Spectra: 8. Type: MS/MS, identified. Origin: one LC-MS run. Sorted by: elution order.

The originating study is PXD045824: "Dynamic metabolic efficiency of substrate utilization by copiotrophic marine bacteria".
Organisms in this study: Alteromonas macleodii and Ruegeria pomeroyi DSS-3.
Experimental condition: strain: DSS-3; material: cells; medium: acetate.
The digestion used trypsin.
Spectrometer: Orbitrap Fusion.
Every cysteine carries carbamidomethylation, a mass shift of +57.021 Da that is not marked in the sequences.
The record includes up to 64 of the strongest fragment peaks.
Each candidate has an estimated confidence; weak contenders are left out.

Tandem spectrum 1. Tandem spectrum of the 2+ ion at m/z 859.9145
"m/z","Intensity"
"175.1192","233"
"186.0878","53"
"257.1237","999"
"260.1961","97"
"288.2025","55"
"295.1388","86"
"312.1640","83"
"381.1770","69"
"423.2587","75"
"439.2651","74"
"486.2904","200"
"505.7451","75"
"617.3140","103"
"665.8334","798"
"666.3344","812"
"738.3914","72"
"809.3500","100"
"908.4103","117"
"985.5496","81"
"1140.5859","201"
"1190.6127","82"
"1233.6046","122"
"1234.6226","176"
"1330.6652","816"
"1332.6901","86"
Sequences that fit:
#1 AGQMPPADEQGNVYLK isolated at M+1, probable, 90%
Fragment matches: {"260.1961": "y2", "423.2587": "y3", "1233.6046": "y11", "1330.6652": "y12", "665.8334": "y12^2", "257.1237": "b3", "186.0878": "internal-GQ", "381.1770": "internal-PPAD", "666.3344": "y12^2 isotope"}

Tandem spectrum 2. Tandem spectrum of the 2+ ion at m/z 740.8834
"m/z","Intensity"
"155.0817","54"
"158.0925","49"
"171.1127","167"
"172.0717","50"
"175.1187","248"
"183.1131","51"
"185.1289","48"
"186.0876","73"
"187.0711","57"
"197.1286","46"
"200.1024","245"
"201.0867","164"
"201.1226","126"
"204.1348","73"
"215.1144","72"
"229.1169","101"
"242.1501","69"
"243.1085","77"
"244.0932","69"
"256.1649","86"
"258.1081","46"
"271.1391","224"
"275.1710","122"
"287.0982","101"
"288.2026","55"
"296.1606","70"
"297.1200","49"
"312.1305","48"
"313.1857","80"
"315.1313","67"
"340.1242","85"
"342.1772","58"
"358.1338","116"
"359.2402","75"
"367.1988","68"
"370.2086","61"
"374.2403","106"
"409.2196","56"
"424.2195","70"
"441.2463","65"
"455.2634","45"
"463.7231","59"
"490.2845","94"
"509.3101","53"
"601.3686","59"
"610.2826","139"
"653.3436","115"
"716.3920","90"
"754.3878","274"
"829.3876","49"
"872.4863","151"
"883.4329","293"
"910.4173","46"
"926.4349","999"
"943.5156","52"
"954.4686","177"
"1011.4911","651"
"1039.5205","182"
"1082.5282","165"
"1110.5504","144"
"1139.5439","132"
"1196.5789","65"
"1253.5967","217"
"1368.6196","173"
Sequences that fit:
#1 AVAQALPGYAEAYR isolated at M+1, confident, 99%
Fragment matches: {"175.1187": "y1", "409.2196": "y3", "829.3876": "y7", "926.4349": "y8", "463.7231": "y8^2", "1039.5205": "y9", "1110.5504": "y10", "171.1127": "b2", "242.1501": "b3", "370.2086": "b4", "441.2463": "b5", "158.0925": "y1-NH3", "424.2195": "b5-NH3", "271.1391": "internal-AQA", "313.1857": "internal-QAL"}

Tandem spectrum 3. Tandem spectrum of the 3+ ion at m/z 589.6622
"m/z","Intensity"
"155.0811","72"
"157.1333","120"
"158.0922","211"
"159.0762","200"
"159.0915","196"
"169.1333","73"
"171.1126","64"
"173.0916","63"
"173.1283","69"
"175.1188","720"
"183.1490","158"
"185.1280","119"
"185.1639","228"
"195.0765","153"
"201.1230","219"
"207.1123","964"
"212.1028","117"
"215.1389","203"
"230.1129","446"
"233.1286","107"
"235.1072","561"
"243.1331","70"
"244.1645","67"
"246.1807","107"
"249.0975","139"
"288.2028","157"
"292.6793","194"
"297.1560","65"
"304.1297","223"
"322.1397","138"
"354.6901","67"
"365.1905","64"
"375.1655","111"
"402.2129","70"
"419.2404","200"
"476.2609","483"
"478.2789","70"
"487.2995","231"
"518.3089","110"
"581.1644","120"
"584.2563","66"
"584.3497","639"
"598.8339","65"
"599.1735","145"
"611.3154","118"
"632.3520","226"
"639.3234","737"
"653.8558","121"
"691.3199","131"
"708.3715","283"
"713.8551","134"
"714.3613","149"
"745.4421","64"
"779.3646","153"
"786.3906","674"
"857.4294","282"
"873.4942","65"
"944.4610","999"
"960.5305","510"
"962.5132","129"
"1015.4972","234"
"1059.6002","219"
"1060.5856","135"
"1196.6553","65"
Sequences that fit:
#1 TQLVQHVSQLNVMLR isolated at M+1, probable, 90%
#2 TQLVQ(deam)HVSQLNVMLR, unlikely, 5%
Fragment matches for the first candidate: {"175.1188": "y1", "288.2028": "y2", "419.2404": "y3", "518.3089": "y4", "632.3520": "y5", "745.4421": "y6", "873.4942": "y7", "960.5305": "y8", "1059.6002": "y9", "1196.6553": "y10", "598.8339": "y10^2", "230.1129": "b2", "158.0922": "y1-NH3", "402.2129": "y3-NH3", "653.8558": "y11-H2O^2", "212.1028": "b2-H2O", "365.1905": "internal-VQH", "478.2789": "internal-LVQH"}

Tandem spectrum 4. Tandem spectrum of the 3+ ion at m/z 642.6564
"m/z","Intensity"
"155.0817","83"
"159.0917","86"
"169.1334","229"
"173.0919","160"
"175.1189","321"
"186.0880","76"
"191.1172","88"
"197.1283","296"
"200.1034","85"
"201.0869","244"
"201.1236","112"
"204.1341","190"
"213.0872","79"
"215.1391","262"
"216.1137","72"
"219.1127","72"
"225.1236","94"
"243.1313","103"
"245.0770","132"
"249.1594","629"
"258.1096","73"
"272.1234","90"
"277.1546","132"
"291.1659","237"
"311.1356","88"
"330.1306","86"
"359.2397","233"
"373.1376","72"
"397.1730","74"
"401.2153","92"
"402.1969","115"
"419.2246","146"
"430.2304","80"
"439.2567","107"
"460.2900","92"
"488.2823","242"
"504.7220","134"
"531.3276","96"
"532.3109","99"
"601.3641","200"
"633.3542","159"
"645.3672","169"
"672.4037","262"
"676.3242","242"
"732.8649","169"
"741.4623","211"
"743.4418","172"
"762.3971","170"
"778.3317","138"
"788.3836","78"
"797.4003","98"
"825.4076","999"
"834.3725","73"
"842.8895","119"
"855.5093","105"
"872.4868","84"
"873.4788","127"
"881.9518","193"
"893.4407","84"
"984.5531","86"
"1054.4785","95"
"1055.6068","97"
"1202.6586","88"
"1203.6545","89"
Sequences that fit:
#1 YLGQIAEAADEAAIEAIR plus a sodium ion in place of a proton (+21.982 Da), site not determined, probable, 90%
Fragment matches: {"175.1189": "y1", "359.2397": "y3", "488.2823": "y4", "601.3641": "y5", "672.4037": "y6", "743.4418": "y7", "872.4868": "y8", "676.3242": "y13^2", "732.8649": "y14^2", "825.4076": "y16^2", "881.9518": "y17^2", "277.1546": "b2", "1054.4785": "b10", "788.3836": "y15-NH3^2", "249.1594": "a2", "173.0919": "internal-AE-CO", "186.0880": "internal-GQ", "201.0869": "internal-AE", "215.1391": "internal-IE-CO", "225.1236": "internal-IE-H2O", "243.1313": "internal-IE", "272.1234": "internal-AEA"}

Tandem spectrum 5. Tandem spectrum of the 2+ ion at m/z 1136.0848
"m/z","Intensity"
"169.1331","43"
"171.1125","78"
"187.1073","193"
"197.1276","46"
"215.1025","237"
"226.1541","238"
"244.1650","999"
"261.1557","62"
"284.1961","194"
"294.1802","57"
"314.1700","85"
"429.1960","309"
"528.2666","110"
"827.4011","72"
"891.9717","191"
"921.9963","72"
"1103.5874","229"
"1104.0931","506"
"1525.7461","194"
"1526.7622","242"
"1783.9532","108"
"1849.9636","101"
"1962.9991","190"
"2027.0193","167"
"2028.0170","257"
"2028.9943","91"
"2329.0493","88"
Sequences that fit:
#1 DVVDVLEQAGDRLDQIM(ox)IPK isolated at M+1, probable, 85%
Fragment matches: {"244.1650": "y2", "215.1025": "b2", "314.1700": "b3", "429.1960": "b4", "528.2666": "b5", "1525.7461": "b14", "827.4011": "b15^2", "2027.0193": "b18", "226.1541": "y2-H2O", "1962.9991": "b18-CH4SO", "187.1073": "a2", "1103.5874": "parent-CH4SO^2", "1104.0931": "parent-CH4SO^2 isotope", "1526.7622": "b14 isotope", "2028.0170": "b18 isotope"}

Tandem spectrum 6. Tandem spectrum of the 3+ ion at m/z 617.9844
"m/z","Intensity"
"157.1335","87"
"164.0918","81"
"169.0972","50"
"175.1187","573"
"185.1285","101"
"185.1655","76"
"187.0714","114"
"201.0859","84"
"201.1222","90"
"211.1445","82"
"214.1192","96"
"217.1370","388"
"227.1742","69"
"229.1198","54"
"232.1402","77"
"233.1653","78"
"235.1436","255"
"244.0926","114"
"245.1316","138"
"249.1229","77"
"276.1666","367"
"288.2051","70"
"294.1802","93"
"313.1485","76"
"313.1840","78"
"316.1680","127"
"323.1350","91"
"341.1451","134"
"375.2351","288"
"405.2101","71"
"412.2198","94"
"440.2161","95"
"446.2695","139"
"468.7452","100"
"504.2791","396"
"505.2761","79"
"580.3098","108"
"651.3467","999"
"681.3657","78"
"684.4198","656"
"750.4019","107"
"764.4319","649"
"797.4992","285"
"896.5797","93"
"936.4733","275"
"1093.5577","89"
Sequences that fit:
#1 MLALAGEADDVLFEVTR isolated at M+2, confident, 99%
Fragment matches: {"175.1187": "y1", "276.1666": "y2", "375.2351": "y3", "504.2791": "y4", "651.3467": "y5", "764.4319": "y6", "1093.5577": "y9", "245.1316": "b2", "316.1680": "b3", "217.1370": "a2", "157.1335": "internal-LA-CO", "185.1285": "internal-LA", "187.0714": "internal-GE", "201.0859": "internal-EA", "201.1222": "internal-VT", "229.1198": "internal-EV"}

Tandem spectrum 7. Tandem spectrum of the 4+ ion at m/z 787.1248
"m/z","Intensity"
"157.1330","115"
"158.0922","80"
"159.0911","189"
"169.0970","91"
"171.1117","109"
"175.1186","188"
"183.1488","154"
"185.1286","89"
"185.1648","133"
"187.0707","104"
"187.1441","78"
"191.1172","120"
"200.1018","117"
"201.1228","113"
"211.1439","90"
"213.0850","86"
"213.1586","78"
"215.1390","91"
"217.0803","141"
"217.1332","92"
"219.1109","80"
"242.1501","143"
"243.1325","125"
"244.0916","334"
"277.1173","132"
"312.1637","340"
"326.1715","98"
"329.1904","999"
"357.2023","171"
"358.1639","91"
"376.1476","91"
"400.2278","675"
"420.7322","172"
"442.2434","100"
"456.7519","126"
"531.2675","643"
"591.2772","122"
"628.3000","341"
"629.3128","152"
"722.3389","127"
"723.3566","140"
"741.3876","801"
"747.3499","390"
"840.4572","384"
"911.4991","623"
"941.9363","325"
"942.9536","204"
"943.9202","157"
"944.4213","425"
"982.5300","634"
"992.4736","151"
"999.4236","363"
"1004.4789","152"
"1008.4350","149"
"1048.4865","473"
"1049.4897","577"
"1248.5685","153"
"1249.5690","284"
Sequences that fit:
#1 DLRDQIVAAFEGLEDSHAEGPFSEMAPGR isolated at M+1, confident, 99%
Fragment matches: {"175.1186": "y1", "329.1904": "y3", "400.2278": "y4", "531.2675": "y5", "747.3499": "y7", "1048.4865": "y10", "1248.5685": "y12", "943.9202": "y18^2", "1008.4350": "y19^2", "628.3000": "b5", "741.3876": "b6", "840.4572": "b7", "420.7322": "b7^2", "911.4991": "b8", "982.5300": "b9", "158.0922": "y1-NH3", "312.1637": "y3-NH3", "999.4236": "y19-H2O^2", "201.1228": "a2", "169.0970": "internal-AP", "171.1117": "internal-VA", "185.1648": "internal-IV-CO", "187.0707": "internal-EG", "191.1172": "internal-AF-CO", "213.1586": "internal-IV", "215.1390": "internal-LE-CO", "217.0803": "internal-SE", "219.1109": "internal-AF", "242.1501": "internal-QI", "243.1325": "internal-LE", "244.0916": "internal-DQ", "277.1173": "internal-FE", "944.4213": "y18^2 isotope", "1049.4897": "y10 isotope", "1249.5690": "y12 isotope"}

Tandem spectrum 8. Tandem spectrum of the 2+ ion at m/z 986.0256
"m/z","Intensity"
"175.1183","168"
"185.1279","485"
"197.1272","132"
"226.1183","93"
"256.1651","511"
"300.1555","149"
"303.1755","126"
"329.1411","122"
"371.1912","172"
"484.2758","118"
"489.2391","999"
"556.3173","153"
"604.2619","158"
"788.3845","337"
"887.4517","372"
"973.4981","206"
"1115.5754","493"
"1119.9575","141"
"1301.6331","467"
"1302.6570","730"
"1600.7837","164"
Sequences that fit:
#1 LAALDALWEVVLADGEQR isolated at M+2, confident, 99%
Fragment matches: {"175.1183": "y1", "303.1755": "y2", "489.2391": "y4", "604.2619": "y5", "788.3845": "y7", "887.4517": "y8", "1115.5754": "y10", "1301.6331": "y11", "1600.7837": "y14", "185.1279": "b2", "256.1651": "b3", "484.2758": "b5", "300.1555": "internal-ALD", "371.1912": "internal-AALD"}